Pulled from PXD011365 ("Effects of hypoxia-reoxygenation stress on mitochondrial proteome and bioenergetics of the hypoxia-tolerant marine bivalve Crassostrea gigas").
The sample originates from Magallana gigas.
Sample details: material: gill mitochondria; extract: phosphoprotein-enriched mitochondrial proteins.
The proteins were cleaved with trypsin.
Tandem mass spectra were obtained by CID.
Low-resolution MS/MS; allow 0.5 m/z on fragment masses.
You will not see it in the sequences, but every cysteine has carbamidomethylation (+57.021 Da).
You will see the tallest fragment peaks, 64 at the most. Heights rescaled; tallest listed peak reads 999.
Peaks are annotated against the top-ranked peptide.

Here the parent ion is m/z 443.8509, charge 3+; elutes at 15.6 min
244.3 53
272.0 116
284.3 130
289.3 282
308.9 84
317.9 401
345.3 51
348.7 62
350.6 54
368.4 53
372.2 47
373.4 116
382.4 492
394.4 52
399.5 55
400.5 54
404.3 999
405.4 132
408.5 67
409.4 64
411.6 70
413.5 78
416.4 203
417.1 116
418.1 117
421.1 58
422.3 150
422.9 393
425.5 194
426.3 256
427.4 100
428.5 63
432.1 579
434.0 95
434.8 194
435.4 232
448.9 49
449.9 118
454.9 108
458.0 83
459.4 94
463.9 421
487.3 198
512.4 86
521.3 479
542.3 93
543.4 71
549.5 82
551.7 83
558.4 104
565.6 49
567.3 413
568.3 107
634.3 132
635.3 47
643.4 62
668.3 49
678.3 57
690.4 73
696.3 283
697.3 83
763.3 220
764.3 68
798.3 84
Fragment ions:
289.3,y_3
404.3,y_4
567.3,y_5
696.3,y_6
348.7,y_6++
422.3,y_7++
458.0,y_8++
487.3,b_5
634.3,b_6
317.9,b_6++
763.3,b_7
382.4,b_7++
463.9,b_8++
521.3,b_9++
678.3,y_6-H2O
454.9,b_8-H2O++
512.4,b_9-H2O++
405.4,y_4 isotope
568.3,y_5 isotope
635.3,b_6 isotope
697.3,y_6 isotope
764.3,b_7 isotope
Sequence: KDGDAM[Oxidation]EYDGGR (99%)
Chemical formula: C52H80N16O23S
Mass error: +0.4 ppm
Explained intensity: 53%
Backbone bonds with an ion: 6 of 11
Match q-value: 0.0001
Observed mass: 1328.531 Da